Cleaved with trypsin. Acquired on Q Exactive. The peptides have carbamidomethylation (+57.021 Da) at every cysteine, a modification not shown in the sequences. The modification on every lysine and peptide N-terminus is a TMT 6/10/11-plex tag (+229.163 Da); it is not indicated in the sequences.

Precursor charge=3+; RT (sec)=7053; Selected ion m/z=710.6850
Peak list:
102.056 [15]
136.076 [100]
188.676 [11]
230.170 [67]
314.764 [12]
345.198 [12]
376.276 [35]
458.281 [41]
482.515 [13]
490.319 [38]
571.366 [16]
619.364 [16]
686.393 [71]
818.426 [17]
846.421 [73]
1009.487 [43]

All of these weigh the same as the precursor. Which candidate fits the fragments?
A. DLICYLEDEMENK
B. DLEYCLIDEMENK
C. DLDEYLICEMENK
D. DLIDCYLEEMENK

Answer: D, DLIDCYLEEMENK. Count the b and y ions that match: 6 for A, 5 for B, 5 for C and 9 for D.

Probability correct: 0.99
Peak identities:
102.056,imm. E
136.076,imm. Y
230.170,cleaved tag
345.198,b1
376.276,y1
458.281,b2
490.319,y2
571.366,b3
619.364,y3
686.393,b4
818.426,a5
846.421,b5
1009.487,b6